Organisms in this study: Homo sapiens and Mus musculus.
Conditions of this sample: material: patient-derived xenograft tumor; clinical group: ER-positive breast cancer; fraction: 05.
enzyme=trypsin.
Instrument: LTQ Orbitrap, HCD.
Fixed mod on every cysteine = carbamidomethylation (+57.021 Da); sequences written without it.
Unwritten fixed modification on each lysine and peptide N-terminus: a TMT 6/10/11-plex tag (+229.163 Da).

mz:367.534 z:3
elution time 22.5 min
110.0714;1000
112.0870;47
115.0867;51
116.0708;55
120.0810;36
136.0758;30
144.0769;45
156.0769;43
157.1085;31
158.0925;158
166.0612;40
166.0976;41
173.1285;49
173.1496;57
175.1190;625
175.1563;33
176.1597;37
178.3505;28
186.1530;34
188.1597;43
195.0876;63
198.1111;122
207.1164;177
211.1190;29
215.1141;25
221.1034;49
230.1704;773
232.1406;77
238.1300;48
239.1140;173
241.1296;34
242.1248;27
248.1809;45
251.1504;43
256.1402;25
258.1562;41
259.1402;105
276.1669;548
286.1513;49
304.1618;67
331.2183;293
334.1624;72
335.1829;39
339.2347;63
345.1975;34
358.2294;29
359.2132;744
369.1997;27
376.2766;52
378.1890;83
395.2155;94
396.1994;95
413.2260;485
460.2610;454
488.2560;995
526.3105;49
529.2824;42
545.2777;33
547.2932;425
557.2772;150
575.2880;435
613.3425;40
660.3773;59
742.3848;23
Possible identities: {"EESIHTR": "possible", "EESLHTR": "possible"}
Neutral mass: 1099.580 Da
Identified fragments (first sequence):
110.0714,imm. H
488.2560,b2
230.1704,tag ion
359.2132,b1
175.1190,y1
276.1669,y2
413.2260,y3
460.2610,a2
575.2880,b3
547.2932,a3
331.2183,a1
207.1164,y3^2+
239.1140,int HT
158.0925,y1-17
557.2772,b3-18
198.1111,y3-18^2+
259.1402,y2-17
396.1994,y3-17
395.2155,y3-18
221.1034,int HT-18
526.3105,y4
112.0870,imm. R-17
251.1504,int IH
258.1562,y2-18
613.3425,y5
157.1085,y1-18
211.1190,int HT-28
742.3848,y6